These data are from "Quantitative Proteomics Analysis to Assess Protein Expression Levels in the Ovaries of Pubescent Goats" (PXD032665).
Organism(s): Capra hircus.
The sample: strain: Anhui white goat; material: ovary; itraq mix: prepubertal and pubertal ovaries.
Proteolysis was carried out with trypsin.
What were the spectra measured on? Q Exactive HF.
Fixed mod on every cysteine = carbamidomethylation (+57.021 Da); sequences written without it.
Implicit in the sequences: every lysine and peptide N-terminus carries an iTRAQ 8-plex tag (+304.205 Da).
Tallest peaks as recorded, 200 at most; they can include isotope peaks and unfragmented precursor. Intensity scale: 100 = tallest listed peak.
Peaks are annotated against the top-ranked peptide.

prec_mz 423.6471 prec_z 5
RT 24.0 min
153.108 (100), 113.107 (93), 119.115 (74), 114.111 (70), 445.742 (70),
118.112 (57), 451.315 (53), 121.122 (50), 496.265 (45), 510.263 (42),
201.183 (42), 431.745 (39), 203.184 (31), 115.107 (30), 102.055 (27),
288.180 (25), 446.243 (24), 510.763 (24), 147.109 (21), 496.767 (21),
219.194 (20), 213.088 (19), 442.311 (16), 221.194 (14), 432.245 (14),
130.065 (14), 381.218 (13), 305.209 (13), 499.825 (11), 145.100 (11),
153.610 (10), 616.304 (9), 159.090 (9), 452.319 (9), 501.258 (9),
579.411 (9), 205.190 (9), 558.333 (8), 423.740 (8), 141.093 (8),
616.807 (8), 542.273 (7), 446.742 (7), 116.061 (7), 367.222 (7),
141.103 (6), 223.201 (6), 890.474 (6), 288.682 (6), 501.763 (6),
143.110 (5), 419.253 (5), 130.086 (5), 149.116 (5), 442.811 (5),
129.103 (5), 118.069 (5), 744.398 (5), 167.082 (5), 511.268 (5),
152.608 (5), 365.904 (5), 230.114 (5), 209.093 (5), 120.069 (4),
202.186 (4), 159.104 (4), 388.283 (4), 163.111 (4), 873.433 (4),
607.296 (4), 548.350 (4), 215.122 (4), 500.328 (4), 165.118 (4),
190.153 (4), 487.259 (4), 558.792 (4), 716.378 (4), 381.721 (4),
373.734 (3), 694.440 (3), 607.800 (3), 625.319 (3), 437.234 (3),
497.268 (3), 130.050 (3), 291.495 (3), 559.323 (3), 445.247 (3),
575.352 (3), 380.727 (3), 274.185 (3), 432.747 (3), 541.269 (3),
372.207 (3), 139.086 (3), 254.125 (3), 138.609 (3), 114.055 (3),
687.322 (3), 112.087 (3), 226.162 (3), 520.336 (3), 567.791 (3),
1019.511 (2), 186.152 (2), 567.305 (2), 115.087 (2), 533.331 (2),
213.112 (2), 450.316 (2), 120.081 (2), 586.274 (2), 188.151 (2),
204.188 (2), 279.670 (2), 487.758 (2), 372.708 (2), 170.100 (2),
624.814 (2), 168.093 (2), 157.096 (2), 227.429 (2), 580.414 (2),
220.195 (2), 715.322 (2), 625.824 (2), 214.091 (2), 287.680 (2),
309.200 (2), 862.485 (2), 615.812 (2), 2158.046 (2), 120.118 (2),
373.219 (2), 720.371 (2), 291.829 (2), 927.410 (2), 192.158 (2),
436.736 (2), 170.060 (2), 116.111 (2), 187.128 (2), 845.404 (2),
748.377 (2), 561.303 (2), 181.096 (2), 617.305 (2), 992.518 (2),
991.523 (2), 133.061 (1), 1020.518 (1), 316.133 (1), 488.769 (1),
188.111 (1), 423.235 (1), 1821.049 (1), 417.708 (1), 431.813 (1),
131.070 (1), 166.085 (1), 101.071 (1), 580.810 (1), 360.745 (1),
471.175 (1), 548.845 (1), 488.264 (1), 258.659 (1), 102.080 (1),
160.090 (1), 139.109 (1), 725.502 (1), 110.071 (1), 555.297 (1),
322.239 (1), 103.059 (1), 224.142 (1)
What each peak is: 451.315 (y1 +K), 226.162 (y1^2+), 442.311 (y2^2+ +K), 499.825 (y3^2+ +N[Deamidated]), 548.350 (y4^2+ +P), 365.904 (y4^3+), 419.253 (b1 +N), 575.352 (b2 +R), 288.180 (b2^2+), 381.218 (b3^2+ +W), 890.474 (b4 +E), 445.742 (b4^2+), 1019.511 (b5 +E), 510.263 (b5^2+), 558.792 (b6^2+ +P), 616.304 (b7^2+ +N[Deamidated]), 555.297 (b8^3+ +K), 558.333 (b2-17), 279.670 (b2-17^2+), 744.398 (b3-17), 873.433 (b4-17), 436.736 (b4-18^2+), 437.234 (b4-17^2+), 501.258 (b5-18^2+), 607.296 (b7-18^2+), 862.485 (a4), 991.523 (a5), 102.055 (Imm-E), 112.087 (Imm-R-17), 159.090 (Imm-W), 305.209 (whole tag), 113.107 (reporter ion), 114.111 (reporter ion), 115.107 (reporter ion), 116.111 (reporter ion), 118.112 (reporter ion), 119.115 (reporter ion), 120.118 (reporter ion), 121.122 (reporter ion), 103.059 (Imm-E M+1), 288.682 (b2^2+ M+1), 381.721 (b3^2+ M+1), 442.811 (y2^2+ M+1), 446.243 (b4^2+ M+1), 446.742 (b4^2+ M+2), 452.319 (y1 M+1), 500.328 (y3^2+ M+1), 501.763 (b5-18^2+ M+1), 510.763 (b5^2+ M+1), 511.268 (b5^2+ M+2), 607.800 (b7-18^2+ M+1), 616.807 (b7^2+ M+1), 617.305 (b7^2+ M+2), 992.518 (a5 M+1), 1020.518 (b5 M+1)
Leading candidate: NRWEEPN[Deamidated]KK
Match probability: 99%
Modified residues: deamidation on N7; Matched intensity: 54%; Cleavages seen: 8 of 8; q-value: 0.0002; Neutral mass: 2113.199 Da; Stretches of unproven order: none